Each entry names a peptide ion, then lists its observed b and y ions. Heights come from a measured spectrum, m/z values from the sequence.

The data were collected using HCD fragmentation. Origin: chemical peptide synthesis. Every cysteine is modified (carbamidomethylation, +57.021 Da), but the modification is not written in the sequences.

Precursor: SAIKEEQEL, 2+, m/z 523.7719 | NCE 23
132.102:69 [y1]
159.076:57 [b2]
261.145:25 [y2]
272.160:20 [b3]
389.203:9 [y3]
393.703:31 [b7^2]
400.255:3 [b4]
444.737:20 [y7^2]
458.225:79 [b8^2]
480.256:2 [y8^2]
518.246:2 [y4]
529.298:8 [b5]
647.288:5 [y5]
658.341:24 [b6]
775.383:41 [y6]
786.399:93 [b7]
888.467:55 [y7]
915.442:100 [b8]
959.504:2 [y8]

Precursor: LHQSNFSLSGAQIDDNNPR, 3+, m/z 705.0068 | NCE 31
175.119:6 [y1]
251.150:12 [b2]
272.172:22 [y2]
364.180:2 [b6^2]
379.209:7 [b3]
386.215:7 [y3]
407.696:7 [b7^2]
464.238:5 [b8^2]
466.241:4 [b4]
486.231:3 [y8^2]
500.258:22 [y4]
507.754:4 [b9^2]
536.265:7 [b10^2]
571.783:7 [b11^2]
580.284:10 [b5]
615.284:25 [y5]
635.812:5 [b12^2]
727.352:18 [b6]
730.311:100 [y6]
767.368:3 [y14^2]
814.384:23 [b7]
843.396:70 [y7]
927.468:16 [b8]
971.454:33 [y8]
1014.500:5 [b9]
1042.491:6 [y9]
1071.522:8 [b10]
1099.513:17 [y10]
1142.559:12 [b11]
1186.545:15 [y11]
1270.617:9 [b12]

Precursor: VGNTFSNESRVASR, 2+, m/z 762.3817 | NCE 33
157.097:11 [b2]
175.119:100 [y1]
262.151:21 [y2]
271.140:36 [b3]
333.188:37 [y3]
372.188:29 [b4]
432.257:32 [y4]
459.741:11 [y8^2]
503.257:12 [y9^2]
576.791:23 [y10^2]
627.315:20 [y11^2]
675.390:41 [y6]
684.337:36 [y12^2]
712.847:41 [y13^2]
804.432:7 [y7]
849.374:17 [b8]
918.475:7 [y8]
1005.507:15 [y9]
1092.507:28 [b10]
1152.576:10 [y10]
1253.623:6 [y11]
1262.612:11 [b12]
1349.644:35 [b13]
1367.666:36 [y12]

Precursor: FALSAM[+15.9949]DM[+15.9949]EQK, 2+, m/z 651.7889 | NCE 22
147.113:10 [y1]
219.113:62 [b2]
275.171:6 [y2]
332.197:27 [b3]
404.214:3 [y3]
419.229:13 [b4]
442.678:5 [y7^2]
486.194:9 [y8^2]
490.266:6 [b5]
542.736:100 [y9^2]
551.249:7 [y4]
578.255:14 [y10^2]
637.301:4 [b6]
666.276:14 [y5]
752.328:3 [b7]
813.312:26 [y6]
884.349:35 [y7]
899.364:2 [b8]
971.381:90 [y8]
1028.406:3 [b9]
1084.465:30 [y9]
1155.502:5 [y10]
1156.465:6 [b10]

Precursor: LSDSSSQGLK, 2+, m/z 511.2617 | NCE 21
147.113:7 [y1]
201.123:58 [b2]
260.197:1 [y2]
316.150:11 [b3]
317.218:5 [y3]
403.182:7 [b4]
411.204:5 [y8^2]
445.277:2 [y4]
454.720:6 [y9^2]
490.214:2 [b5]
532.309:9 [y5]
619.341:17 [y6]
705.305:2 [b7]
706.373:25 [y7]
762.326:1 [b8]
821.400:100 [y8]
875.411:4 [b9]
908.432:66 [y9]

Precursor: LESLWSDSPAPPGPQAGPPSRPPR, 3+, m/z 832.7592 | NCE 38
175.119:15 [y1]
243.134:58 [b2]
272.172:10 [y2]
330.166:48 [b3]
355.209:3 [y6^2]
369.224:32 [y3]
403.735:3 [y7^2]
432.246:4 [y8^2]
443.250:2 [b4]
467.764:2 [y9^2]
525.326:1 [y4]
580.320:8 [y11^2]
608.831:10 [y12^2]
629.329:5 [b5]
657.357:28 [y13^2]
705.884:100 [y14^2]
716.361:3 [b6]
741.402:11 [y15^2]
789.929:42 [y16^2]
806.463:5 [y7]
833.445:94 [y17^2]
863.485:5 [y8]
890.958:12 [y18^2]
934.474:36 [y19^2]
1027.514:20 [y20^2]
1084.056:3 [y21^2]
1127.572:4 [y22^2]
1159.633:5 [y11]
1216.655:2 [y12]
1313.707:7 [y13]
1410.760:4 [y14]

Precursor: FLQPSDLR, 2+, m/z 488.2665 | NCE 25
175.119:3 [y1]
245.635:1 [y4^2]
261.160:22 [b2]
288.203:18 [y2]
294.161:1 [y5^2]
358.190:6 [y6^2]
389.218:17 [b3]
403.230:2 [y3]
414.732:1 [y7^2]
490.262:5 [y4]
587.315:100 [y5]
688.330:1 [b6]
715.373:34 [y6]
828.457:2 [y7]

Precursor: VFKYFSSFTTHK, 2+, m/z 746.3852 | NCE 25
147.113:7 [y1]
247.144:15 [b2]
284.172:8 [y2]
375.239:15 [b3]
385.219:5 [y3]
486.267:10 [y4]
538.302:34 [b4]
559.269:3 [y9^2]
623.317:100 [y10^2]
633.336:3 [y5]
673.332:7 [b11^2]
685.371:13 [b5]
696.851:36 [y11^2]
720.367:13 [y6]
772.403:5 [b6]
807.400:34 [y7]
859.435:3 [b7]
954.468:66 [y8]
1117.531:94 [y9]
1208.599:3 [b10]
1245.626:22 [y10]
1345.658:3 [b11]

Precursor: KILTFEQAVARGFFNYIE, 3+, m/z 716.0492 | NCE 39
148.060:100 [y1]
242.186:17 [b2]
261.145:39 [y2]
355.270:19 [b3]
456.318:10 [b4]
603.386:12 [b5]
657.880:11 [b12^2]
731.414:12 [b13^2]
732.429:12 [b6]
804.948:10 [b14^2]
860.488:6 [b7]
861.970:50 [b15^2]
931.525:10 [b8]
1009.523:6 [y17^2]